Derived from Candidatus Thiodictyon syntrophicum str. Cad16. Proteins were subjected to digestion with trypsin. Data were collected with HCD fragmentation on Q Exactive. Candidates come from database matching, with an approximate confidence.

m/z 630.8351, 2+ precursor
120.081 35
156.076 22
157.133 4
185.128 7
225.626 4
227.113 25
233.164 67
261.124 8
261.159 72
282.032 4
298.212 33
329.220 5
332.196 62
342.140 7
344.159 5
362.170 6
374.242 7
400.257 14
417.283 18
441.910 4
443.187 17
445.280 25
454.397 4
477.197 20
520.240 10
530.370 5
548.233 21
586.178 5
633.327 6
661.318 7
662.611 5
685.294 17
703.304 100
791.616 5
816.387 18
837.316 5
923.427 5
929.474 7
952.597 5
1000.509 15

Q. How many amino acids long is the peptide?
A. Length: 11 residues.

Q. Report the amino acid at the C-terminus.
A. Histidine, i.e. H.

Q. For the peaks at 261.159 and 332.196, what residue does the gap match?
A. Gap: 71.037 | Match: alanine (A) | Residue mass: 71.037

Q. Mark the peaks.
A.
120.081 F immonium
156.076 y1
157.133 int. LA-CO
185.128 int. LA
227.113 y2
233.164 a2
261.124 int. PY
261.159 b2
298.212 int. LAL
332.196 b3
342.140 y3
344.159 int. PYT-H2O
362.170 int. PYT
417.283 a4
443.187 y4
445.280 b4
477.197 int. PYTD
548.233 int. PYTDA
685.294 y6-H2O
703.304 y6
816.387 y7
929.474 y8
1000.509 y9

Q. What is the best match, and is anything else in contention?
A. FLALLPYTDAH
Estimated confidence: 99%

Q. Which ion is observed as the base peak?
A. Peak at m/z 703.304, assigned y6: the last 6 residues (PYTDAH), charge 1+.

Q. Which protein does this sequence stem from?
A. Small ribosomal subunit protein bS18 (rpsR, A0A2K8U8J2), residues 67 to 77.

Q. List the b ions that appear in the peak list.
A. b2, b3 and b4.

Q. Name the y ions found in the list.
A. y1, y2, y3, y4, y6, y7, y8 and y9.